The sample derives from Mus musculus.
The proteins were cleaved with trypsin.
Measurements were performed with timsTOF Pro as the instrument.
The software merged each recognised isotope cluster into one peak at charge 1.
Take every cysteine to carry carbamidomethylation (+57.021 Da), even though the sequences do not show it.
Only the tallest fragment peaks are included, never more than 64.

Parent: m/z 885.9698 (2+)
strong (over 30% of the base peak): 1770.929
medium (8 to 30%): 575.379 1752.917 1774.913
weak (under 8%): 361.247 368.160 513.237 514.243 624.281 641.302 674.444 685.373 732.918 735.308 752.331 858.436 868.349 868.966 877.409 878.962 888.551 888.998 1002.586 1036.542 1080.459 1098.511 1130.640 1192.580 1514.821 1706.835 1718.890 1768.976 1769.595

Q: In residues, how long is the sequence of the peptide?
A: Length: 14 residues.

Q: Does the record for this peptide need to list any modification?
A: Modified: yes (hydroxyisobutyrylation on K11).

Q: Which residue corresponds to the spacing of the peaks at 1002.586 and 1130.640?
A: The separation is 128.054, consistent with glutamine (Q) at residue mass 128.059.

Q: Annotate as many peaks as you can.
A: 361.247 y3+ +LTK | 575.379 y4+ +K[+86.0368] | 674.444 y5+ +V | 888.551 y7+ +DV | 1002.586 y8+ +N | 1130.640 y9+ +Q | 1514.821 y12+ +QQQ | 513.237 b4+ | 641.302 b5+ +Q | 685.373 y11-NH3++ | 368.160 b3-NH3+ | 624.281 b5-NH3+ | 752.331 b6-NH3+ | 1080.459 b9-NH3+ | 1770.929 precursor+

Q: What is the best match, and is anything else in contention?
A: QQQQQQNDVVK[+86.0368]LTK
Certainty: probable

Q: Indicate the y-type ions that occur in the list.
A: y3, y4, y5, y7, y8, y9 and y12.

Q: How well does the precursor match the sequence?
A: The computed m/z is 885.9709; the error is therefore -1.2 ppm.

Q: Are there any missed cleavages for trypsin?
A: No missed cleavages.